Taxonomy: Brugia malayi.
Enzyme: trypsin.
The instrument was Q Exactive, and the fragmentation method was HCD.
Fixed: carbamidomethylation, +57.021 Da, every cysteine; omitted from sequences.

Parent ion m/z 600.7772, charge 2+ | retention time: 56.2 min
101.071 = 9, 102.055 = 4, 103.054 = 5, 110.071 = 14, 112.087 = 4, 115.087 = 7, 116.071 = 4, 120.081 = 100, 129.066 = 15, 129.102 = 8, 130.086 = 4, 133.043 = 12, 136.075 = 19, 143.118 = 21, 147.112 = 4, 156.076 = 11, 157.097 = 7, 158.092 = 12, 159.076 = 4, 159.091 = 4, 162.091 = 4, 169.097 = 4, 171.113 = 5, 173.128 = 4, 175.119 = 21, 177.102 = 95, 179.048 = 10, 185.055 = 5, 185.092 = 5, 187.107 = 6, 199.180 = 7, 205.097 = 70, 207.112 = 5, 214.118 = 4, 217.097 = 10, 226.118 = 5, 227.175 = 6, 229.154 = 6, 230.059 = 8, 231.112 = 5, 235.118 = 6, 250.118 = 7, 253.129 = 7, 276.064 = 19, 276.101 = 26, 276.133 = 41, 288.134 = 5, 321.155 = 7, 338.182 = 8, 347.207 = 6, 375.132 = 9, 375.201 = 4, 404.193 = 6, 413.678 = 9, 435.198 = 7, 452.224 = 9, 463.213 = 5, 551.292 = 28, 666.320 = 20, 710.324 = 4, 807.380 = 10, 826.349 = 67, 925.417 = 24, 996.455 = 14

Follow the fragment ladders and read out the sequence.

Charge 2+ and m/z 600.7772 put the neutral mass of the precursor at 1199.540 Da.

The y ladder begins at 19.018 (water plus a proton) and is read from the C-terminus:
y1 175.119: +156.101 = R
y2 338.182: +163.063 = Y
y3 452.224: +114.042 = N
y4 551.292: +99.068 = V
y5 666.320: +115.028 = D
y6 826.349: +160.029 = C(+57.02)
y7 925.417: +99.068 = V
y8 996.455: +71.038 = A
Delta (MH+ - last y): 204.09 = a gap consistent with F + G

b ions in order from the N-terminus, measured from a proton (1.007):
b2 205.097: +204.090 = a gap consistent with F + G
b3 276.133: +71.036 = A
b4 375.201: +99.068 = V

Reading, N- to C-terminus: <204.090>AVCDVNYR (unresolved stretches are given as masses).

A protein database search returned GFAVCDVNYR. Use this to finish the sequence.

204.090 = GF (calculated 204.090)
Total: 1199.539 Da calculated, 1199.540 Da from the precursor.

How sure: firm
Fragment assignments: {"112.087": "R-NH3 immonium", "120.081": "F immonium", "133.043": "C(cam) immonium", "136.075": "Y immonium", "143.118": "int AV-CO", "158.092": "y1-NH3", "171.113": "int AV", "175.119": "y1", "177.102": "a2", "205.097": "b2", "214.118": "int VN", "276.064": "int CD", "276.133": "b3", "321.155": "y2-NH3", "338.182": "y2", "347.207": "a4", "375.132": "int VCD", "375.201": "b4", "413.678": "y6++", "435.198": "y3-NH3", "452.224": "y3", "463.213": "y7++", "551.292": "y4", "666.320": "y5", "826.349": "y6", "925.417": "y7", "996.455": "y8"}